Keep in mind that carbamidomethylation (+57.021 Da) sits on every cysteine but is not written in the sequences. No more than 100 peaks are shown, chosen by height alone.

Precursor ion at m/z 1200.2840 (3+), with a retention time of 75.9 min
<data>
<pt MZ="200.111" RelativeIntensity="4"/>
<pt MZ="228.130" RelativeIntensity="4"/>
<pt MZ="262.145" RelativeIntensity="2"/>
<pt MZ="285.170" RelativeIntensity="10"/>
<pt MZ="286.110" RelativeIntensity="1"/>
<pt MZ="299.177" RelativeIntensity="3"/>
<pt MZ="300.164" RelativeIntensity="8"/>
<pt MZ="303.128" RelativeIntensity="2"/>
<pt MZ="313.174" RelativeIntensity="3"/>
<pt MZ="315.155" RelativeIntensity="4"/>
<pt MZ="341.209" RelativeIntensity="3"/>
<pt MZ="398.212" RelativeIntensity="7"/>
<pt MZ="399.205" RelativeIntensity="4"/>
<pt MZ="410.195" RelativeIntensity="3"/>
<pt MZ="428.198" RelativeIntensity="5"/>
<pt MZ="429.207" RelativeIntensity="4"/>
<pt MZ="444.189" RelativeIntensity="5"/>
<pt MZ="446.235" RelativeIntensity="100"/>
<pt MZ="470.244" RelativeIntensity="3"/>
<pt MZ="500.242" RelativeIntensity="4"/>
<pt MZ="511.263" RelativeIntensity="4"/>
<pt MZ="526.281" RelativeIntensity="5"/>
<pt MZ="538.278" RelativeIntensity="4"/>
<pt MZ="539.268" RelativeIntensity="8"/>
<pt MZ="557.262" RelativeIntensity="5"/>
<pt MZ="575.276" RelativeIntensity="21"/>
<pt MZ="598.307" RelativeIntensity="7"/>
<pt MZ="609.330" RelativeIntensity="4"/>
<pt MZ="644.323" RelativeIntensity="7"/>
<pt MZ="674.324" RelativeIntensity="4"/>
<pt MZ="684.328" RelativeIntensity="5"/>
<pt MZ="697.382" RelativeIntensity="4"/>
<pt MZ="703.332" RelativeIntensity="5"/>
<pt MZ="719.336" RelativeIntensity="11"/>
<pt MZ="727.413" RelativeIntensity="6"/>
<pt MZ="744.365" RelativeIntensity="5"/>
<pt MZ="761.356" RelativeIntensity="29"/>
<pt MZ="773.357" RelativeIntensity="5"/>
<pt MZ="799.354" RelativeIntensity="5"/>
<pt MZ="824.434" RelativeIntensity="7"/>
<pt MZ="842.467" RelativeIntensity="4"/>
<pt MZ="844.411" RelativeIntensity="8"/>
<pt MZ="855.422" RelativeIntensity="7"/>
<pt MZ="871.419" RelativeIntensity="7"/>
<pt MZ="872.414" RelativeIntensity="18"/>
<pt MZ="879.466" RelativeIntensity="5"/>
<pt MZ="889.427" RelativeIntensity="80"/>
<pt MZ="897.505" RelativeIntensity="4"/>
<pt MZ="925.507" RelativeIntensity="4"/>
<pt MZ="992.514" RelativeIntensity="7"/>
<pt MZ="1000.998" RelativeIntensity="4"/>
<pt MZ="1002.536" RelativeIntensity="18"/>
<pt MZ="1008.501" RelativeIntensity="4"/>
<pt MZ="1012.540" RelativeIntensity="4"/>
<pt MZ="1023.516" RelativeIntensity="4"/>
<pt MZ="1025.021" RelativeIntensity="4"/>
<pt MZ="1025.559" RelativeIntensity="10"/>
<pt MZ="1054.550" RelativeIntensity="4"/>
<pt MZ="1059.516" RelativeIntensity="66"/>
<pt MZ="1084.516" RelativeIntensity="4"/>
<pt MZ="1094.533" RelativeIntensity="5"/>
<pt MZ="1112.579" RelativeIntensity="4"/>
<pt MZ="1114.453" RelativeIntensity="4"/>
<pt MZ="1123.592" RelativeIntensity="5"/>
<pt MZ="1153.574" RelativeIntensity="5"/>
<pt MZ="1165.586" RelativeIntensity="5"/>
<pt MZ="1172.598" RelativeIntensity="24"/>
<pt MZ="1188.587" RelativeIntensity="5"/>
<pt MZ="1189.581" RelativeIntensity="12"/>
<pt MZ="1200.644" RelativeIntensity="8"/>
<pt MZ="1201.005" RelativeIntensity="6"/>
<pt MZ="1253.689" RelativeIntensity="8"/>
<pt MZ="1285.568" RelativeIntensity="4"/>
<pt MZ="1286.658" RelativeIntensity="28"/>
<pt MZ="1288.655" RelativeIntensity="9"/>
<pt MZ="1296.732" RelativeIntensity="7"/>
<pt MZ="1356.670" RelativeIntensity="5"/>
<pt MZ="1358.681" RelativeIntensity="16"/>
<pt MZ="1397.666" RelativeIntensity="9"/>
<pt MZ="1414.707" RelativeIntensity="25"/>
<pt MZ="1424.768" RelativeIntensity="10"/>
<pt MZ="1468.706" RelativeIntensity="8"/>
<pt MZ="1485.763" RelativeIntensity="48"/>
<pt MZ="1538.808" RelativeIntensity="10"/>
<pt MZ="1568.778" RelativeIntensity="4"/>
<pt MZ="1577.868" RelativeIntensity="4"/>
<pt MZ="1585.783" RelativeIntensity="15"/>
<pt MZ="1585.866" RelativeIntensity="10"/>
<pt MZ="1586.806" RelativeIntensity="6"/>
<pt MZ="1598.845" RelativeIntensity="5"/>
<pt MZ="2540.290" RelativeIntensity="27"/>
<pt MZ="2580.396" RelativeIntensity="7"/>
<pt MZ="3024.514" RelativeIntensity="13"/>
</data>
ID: GVGVNEYGLPMAVAQVLSQSLAQNLGIQWEPSSR - 0.90
Modified residues: none; Calculated monoisotopic mass: 3597.8250 Da; Error: +1.4 ppm; Bond coverage: 15 of 33; Source protein: Disintegrin and metalloproteinase domain-containing protein 23 (Adam23, Q9R1V7); Precursor neutral mass: 3597.830 Da
Fragment matches: 303.13 (internal SQS), 399.21 (internal GLPM), 410.20 (b5-NH3), 429.21 (y4-NH3), 444.19 (internal QWE), 446.24 (y4), 470.24 (internal PMAVA), 557.26 (y5-H2O), 575.28 (y5), 719.34 (b7), 761.36 (y6), 871.42 (b9-H2O), 872.41 (b9-NH3), 889.43 (b9), 1059.52 (y9), 1112.58 (y20-NH3^2+), 1172.60 (y10), 1188.59 (b12), 1286.66 (y11), 1358.68 (b14), 1397.67 (y12-NH3), 1414.71 (y12), 1468.71 (b15-H2O), 1485.76 (y13), 1568.78 (b16-NH3), 1585.78 (b16), 1586.81 (y29^2+), 1598.85 (y14), 2540.29 (b25), 3024.51 (b29)

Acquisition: The sample is from Mus musculus. Experimental condition: time: adult. Protease used: trypsin. MS used: TripleTOF 5600.